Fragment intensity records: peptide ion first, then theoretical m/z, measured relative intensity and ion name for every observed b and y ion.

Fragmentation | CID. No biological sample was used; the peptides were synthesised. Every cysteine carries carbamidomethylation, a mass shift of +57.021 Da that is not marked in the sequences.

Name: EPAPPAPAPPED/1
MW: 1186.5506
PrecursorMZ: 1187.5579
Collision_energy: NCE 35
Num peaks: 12
360.140 3 y3
457.193 64 y4
492.245 3 b5
563.282 4 b6
625.283 30 y6
696.320 3 y7
731.372 12 b8
793.373 5 y8
828.425 2 b9
890.425 100 y9
961.463 20 y10
1054.520 13 b11

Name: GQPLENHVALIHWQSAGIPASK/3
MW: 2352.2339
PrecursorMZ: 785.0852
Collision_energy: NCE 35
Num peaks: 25
402.235 12 y4
572.340 3 y6
591.307 10 y11(2+)
643.377 3 y7
647.849 5 y12(2+)
655.354 8 b12(2+)
704.391 3 y13(2+)
730.409 5 y8
739.909 10 y14(2+)
748.394 10 b13(2+)
776.369 15 b7
812.423 5 b14(2+)
858.468 8 y9
875.437 5 b8
914.995 8 y17(2+)
919.968 3 b17(2+)
976.510 20 b18(2+)
979.516 12 y18(2+)
1036.058 3 y19(2+)
1044.547 10 y10
1060.555 5 b20(2+)
1084.584 100 y20(2+)
1104.071 3 b21(2+)
1172.642 5 b11
1181.606 3 y11

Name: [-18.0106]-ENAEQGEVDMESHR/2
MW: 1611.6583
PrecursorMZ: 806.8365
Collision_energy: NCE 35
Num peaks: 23
297.119 18 b3
312.178 7 y2
399.210 30 y3
426.162 25 b4
528.253 25 y4
530.230 5 y9(2+)
554.221 18 b5
594.259 16 y10(2+)
611.242 30 b6
658.780 6 y11(2+)
659.293 66 y5
694.299 11 y12(2+)
719.781 1 b13(2+)
740.285 22 b7
774.320 98 y6
839.353 9 b8
873.388 69 y7
954.380 5 b9
1002.431 21 y8
1059.452 100 y9
1085.420 1 b10
1187.511 13 y10
1438.554 6 b13

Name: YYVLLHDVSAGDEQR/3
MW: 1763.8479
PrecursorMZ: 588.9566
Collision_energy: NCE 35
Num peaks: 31
302.638 1 y5(2+)
303.178 3 y2
327.134 17 b2
338.156 6 y6(2+)
381.672 8 y7(2+)
426.202 6 b3
432.220 6 y3
452.732 4 b7(2+)
488.720 24 y9(2+)
502.266 12 b8(2+)
539.286 5 b4
545.782 14 b9(2+)
547.247 11 y4
557.250 6 y10(2+)
581.301 5 b10(2+)
604.269 39 y5
609.811 5 b11(2+)
613.792 10 y11(2+)
652.370 1 b5
667.325 4 b12(2+)
670.334 25 y12(2+)
675.306 14 y6
719.868 100 y13(2+)
731.846 9 b13(2+)
762.338 23 y7
789.429 1 b6
795.875 2 b14(2+)
801.400 8 y14(2+)
904.456 3 b7
1003.525 8 b8
1090.557 4 b9

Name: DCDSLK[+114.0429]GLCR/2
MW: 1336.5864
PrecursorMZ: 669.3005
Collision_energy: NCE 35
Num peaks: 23
276.065 10 b2
335.150 16 y2
374.200 4 y5(2+)
391.092 9 b3
417.177 2 b6(2+)
430.742 2 y6(2+)
448.234 8 y3
474.258 4 y7(2+)
478.124 8 b4
502.229 2 b8(2+)
505.255 100 y4
531.772 6 y8(2+)
582.245 2 b9(2+)
591.208 16 b5
611.787 80 y9(2+)
747.393 46 y5
833.346 27 b6
860.477 13 y6
890.367 1 b7
947.509 22 y7
1003.451 12 b8
1062.536 15 y8
1163.482 9 b9

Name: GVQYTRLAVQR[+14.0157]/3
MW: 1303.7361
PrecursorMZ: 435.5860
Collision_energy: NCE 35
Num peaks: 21
157.097 8 b2
244.153 2 y4(2+)
285.156 8 b3
300.695 1 y5(2+)
317.193 4 y2
353.188 6 b6(2+)
378.746 6 y6(2+)
409.730 9 b7(2+)
416.262 17 y3
429.269 28 y7(2+)
445.248 11 b8(2+)
448.219 1 b4
487.299 8 y4
494.782 4 b9(2+)
510.801 37 y8(2+)
549.267 2 b5
558.812 1 b10(2+)
574.830 100 y9(2+)
600.383 7 y5
705.368 2 b6
756.484 1 y6

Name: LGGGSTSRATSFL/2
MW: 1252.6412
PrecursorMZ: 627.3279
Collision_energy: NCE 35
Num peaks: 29
228.134 2 b3
279.170 47 y2
285.156 5 b4
347.698 3 y6(2+)
366.202 20 y3
372.188 5 b5
444.730 6 b10(2+)
467.250 17 y4
473.235 6 b6
485.254 3 y9(2+)
488.246 18 b11(2+)
513.764 9 y10(2+)
538.287 45 y5
542.275 30 y11(2+)
560.267 3 b7
561.781 100 b12(2+)
570.786 45 y12(2+)
694.388 15 y6
716.369 23 b8
781.420 47 y7
787.406 35 b9
882.468 29 y8
888.453 94 b10
969.500 11 y9
975.485 83 b11
1026.521 6 y10
1083.543 8 y11
1122.554 15 b12
1140.564 11 y12

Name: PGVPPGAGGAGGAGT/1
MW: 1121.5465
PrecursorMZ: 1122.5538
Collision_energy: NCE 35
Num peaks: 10
576.314 2 b7
675.306 2 y10
761.394 3 b10
772.358 5 y11
818.416 1 b11
869.411 100 y12
875.437 2 b12
946.474 7 b13
968.480 3 y13
1003.496 4 b14

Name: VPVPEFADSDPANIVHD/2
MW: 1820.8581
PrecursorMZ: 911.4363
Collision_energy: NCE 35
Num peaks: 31
271.104 6 y2
296.197 3 b3
370.172 6 y3
483.256 3 y4
522.292 2 b5
597.299 3 y5
650.794 1 y12(2+)
668.336 1 y6
669.361 3 b6
740.398 10 b7
763.842 100 y14(2+)
765.389 87 y7
813.376 19 y15(2+)
844.918 25 b16(2+)
855.425 22 b8
861.902 11 y16(2+)
880.416 12 y8
942.457 2 b9
967.448 22 y9
1057.484 69 b10
1082.475 13 y10
1153.512 13 y11
1154.536 4 b11
1225.573 3 b12
1300.580 13 y12
1339.616 4 b13
1429.623 2 y13
1452.701 10 b14
1526.676 46 y14
1551.769 19 b15
1625.744 3 y15

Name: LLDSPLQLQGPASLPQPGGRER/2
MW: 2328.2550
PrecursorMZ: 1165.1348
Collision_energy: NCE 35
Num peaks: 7
880.514 1 b8
896.470 2 y8
951.021 3 y18(2+)
994.537 100 y19(2+)
1052.051 3 y20(2+)
1321.697 1 y13
1433.800 1 b14

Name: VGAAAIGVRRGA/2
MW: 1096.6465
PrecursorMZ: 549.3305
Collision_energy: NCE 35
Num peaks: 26
157.097 10 b2
228.134 42 b3
299.171 42 b4
303.178 58 y3
308.188 19 y6(2+)
364.730 35 y7(2+)
370.208 71 b5
398.245 6 b9(2+)
400.248 39 y8(2+)
435.767 65 y9(2+)
459.279 52 y4
471.286 65 y10(2+)
476.296 19 b10(2+)
483.293 39 b6
499.796 100 y11(2+)
504.807 23 b11(2+)
540.314 94 b7
558.347 10 y5
615.369 87 y6
639.382 23 b8
728.453 58 y7
795.484 58 b9
799.490 32 y8
870.527 19 y9
941.564 61 y10
998.585 16 y11

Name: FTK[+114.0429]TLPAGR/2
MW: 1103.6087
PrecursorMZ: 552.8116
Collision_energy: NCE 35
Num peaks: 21
175.119 1 y1
200.619 1 y4(2+)
232.140 3 y2
249.123 3 b2
303.178 4 y3
400.230 100 y4
401.727 1 b6(2+)
428.754 80 y7(2+)
437.245 1 b7(2+)
465.756 4 b8(2+)
479.277 20 y8(2+)
491.261 32 b3
513.314 30 y5
592.309 10 b4
614.362 65 y6
705.393 43 b5
802.446 2 b6
856.500 13 y7
873.483 3 b7
930.504 2 b8
957.548 2 y8